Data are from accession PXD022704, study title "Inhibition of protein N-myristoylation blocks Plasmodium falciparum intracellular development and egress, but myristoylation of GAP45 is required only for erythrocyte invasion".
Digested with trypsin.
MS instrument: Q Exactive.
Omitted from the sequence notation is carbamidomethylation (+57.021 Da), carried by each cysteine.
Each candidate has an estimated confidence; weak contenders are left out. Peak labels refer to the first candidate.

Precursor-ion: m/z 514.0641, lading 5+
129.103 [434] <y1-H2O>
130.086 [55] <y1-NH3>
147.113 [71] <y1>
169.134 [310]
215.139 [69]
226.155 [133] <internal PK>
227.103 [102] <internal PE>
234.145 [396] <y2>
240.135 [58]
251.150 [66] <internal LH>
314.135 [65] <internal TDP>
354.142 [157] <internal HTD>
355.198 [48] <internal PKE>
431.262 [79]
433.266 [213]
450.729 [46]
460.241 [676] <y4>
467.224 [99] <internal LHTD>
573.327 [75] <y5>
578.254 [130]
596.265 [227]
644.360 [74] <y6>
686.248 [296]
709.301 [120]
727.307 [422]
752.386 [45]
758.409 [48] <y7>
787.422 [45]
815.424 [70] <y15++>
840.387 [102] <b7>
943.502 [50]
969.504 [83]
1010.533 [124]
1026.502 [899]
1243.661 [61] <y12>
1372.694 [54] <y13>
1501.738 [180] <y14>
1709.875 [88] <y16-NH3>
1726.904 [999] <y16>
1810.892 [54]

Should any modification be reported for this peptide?
No.

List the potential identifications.
LMELHTDPKEESGKNVNALPESK
Estimated confidence: very strong
Close rivals: none